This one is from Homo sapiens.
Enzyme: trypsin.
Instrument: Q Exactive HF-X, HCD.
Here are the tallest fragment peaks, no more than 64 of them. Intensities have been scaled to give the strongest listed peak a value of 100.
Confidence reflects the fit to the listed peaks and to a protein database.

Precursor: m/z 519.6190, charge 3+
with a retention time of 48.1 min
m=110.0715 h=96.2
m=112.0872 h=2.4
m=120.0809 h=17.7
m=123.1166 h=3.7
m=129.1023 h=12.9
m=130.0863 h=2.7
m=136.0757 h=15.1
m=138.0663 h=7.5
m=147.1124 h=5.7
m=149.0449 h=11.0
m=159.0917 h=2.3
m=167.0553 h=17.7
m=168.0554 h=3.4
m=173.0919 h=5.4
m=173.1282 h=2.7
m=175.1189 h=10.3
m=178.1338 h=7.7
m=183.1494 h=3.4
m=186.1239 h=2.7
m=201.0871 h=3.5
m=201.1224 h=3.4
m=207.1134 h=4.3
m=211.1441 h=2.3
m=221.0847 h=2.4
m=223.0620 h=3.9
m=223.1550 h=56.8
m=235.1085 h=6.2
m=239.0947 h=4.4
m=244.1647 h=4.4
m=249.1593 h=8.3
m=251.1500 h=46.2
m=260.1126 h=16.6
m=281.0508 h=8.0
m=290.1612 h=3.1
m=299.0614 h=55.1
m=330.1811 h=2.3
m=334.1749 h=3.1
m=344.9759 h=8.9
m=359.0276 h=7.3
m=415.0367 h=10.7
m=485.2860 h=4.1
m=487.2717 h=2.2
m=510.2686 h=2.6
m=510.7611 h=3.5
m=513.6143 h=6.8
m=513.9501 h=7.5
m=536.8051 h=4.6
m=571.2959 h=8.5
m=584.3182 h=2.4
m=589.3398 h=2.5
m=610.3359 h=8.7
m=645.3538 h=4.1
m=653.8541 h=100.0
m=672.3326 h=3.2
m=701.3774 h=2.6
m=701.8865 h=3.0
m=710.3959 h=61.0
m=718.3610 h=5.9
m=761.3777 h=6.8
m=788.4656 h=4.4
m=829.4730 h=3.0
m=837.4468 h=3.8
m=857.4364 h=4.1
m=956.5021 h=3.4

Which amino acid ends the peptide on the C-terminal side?
Arginine, i.e. R.

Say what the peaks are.
653.85,y11^2
110.07,H immonium
710.40,y12^2
223.16,a2
251.15,b2
120.08,F immonium
175.12,y1
610.34,y10^2
571.30,y5
513.95,prec-NH3^3
513.61,prec-H2O^3
235.11,SF internal
718.36,y6
536.81,y9^2
207.11,SF-CO internal
857.44,y7-NH3
201.12,LS internal
956.50,y8-NH3
334.17,SFV internal
701.89,y12-NH3^2
173.13,LS-CO internal
584.32,b5
112.09,R-NH3 immonium
487.27,y8^2

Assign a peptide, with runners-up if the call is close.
{"HLSFVVRFPNQGR": "99%"}

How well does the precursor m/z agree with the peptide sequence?
Against the calculated m/z of 519.6197, the error is -1.3 ppm.

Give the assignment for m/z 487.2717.
mz=487.2717; ion=y8^2; description=the last 8 residues (VRFPNQGR), charge 2+

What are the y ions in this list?
y1, y5, y6, y8, y9, y10, y11 and y12.